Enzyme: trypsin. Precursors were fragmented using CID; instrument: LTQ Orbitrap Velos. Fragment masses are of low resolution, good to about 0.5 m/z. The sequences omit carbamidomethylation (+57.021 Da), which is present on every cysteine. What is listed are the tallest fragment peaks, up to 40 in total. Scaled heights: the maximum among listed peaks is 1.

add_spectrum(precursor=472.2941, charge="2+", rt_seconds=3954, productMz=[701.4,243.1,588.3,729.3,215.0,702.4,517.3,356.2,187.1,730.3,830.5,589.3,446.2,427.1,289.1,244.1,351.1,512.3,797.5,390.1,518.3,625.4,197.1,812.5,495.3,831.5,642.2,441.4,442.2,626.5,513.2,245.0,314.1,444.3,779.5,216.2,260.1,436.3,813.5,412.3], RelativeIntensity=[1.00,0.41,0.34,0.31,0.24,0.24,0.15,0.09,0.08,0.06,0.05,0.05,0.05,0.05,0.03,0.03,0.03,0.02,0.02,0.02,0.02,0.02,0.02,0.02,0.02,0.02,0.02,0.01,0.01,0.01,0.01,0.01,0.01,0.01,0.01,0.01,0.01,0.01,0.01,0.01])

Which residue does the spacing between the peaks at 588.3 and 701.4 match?
Measured gap 113.1 versus residue mass 113.1: a match to leucine or isoleucine (L/I).

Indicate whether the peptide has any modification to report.
No modification to report.

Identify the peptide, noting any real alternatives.
1. LELAASLVK (very strong)

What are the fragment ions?
215.0 (a2); 243.1 (b2); 351.1 (y7++); 356.2 (b3); 427.1 (b4); 446.2 (y4); 517.3 (y5); 518.3 (y5 iso1); 588.3 (y6); 589.3 (y6 iso1); 701.4 (y7); 702.4 (y7 iso1); 797.5 (b8); 812.5 (y8-H2O); 830.5 (y8); 831.5 (y8 iso1)

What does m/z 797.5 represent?
Peak at m/z 797.5, assigned b8: the first 8 residues (LELAASLV), charge 1+.

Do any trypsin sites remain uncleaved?
No.

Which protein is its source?
Phosphoglycerate kinase (pgk, Q7WZ28, Mesomycoplasma hyopneumoniae), residues 254 to 262.

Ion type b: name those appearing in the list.
b2, b3, b4 and b8.